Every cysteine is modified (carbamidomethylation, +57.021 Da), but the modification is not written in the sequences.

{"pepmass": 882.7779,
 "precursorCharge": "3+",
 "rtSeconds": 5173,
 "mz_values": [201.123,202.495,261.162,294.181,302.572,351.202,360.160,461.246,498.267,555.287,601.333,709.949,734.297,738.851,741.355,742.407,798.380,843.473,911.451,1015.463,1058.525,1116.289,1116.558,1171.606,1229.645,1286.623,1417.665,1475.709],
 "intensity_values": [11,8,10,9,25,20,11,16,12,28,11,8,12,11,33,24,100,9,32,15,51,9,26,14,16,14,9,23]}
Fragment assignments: y2 = 294.181 | y3 = 351.202 | y4 = 498.267 | y5 = 555.287 | y7 = 741.355 | y8 = 798.380 | y9 = 911.451 | y10 = 1058.525 | y11 = 1171.606 | y12 = 1286.623 | y13 = 1417.665 | b4 = 461.246 | b7 = 742.407 | b8 = 843.473 | b11 = 1116.558 | b12 = 1229.645 | b14 = 1475.709
Best candidate: KQGFPAITDTGIMDIFLGGEGFGFK [near certain]
Precursor mass error: -3.1 ppm
Matched intensity: 77%
Bond coverage: 15 of 24
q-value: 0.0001

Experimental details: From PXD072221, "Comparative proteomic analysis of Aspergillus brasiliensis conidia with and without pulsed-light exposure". The sample under study is from Aspergillus brasiliensis CBS 101740. Experimental condition: strain: CBS 101740; material: conidia; treatment: pulsed light; dose: 1.24 J/cm2. Protease for the digest: trypsin. Instrument = Q Exactive HF.